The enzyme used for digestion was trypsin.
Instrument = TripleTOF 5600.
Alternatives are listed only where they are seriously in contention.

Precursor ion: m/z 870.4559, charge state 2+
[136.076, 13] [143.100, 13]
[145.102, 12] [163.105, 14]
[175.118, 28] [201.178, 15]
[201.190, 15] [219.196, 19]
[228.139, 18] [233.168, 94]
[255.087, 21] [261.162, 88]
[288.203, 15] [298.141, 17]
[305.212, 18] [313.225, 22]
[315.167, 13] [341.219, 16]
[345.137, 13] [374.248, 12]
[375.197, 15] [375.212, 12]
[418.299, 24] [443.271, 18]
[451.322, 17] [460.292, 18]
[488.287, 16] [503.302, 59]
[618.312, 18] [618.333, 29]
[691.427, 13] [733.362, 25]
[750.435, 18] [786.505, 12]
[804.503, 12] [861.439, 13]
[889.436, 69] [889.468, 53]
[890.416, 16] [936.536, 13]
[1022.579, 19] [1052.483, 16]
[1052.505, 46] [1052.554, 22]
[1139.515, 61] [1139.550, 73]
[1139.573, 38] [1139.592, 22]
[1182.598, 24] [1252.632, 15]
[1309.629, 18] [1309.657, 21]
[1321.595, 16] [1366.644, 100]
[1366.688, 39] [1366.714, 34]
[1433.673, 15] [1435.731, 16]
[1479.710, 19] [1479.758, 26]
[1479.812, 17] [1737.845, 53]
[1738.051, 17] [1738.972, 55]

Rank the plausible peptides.
1. LFIGGLSYGVDDQSLR [0.99]

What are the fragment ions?
imm(Y) at 136.08, y1 at 175.12, a2 at 233.17, b2 at 261.16, y2 at 288.20, int(GGLS) at 315.17, int(IGGL) at 341.22, b3 at 374.25, a5 at 460.29, b5 at 488.29, y4 at 503.30, y5 at 618.31, y6 at 733.36, p-18(2+) at 861.44, y8 at 889.44, y9 at 1052.51, y10 at 1139.55, y11 at 1252.63, y12 at 1309.63, y13 at 1366.64, y14 at 1479.76

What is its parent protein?
RRM domain-containing protein (Ahy_A04g021461, A0A445DKG9), residues 38 to 53; number of other genes with the same peptide: 2.

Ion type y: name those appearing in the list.
y1, y2, y4, y5, y6, y8, y9, y10, y11, y12, y13 and y14.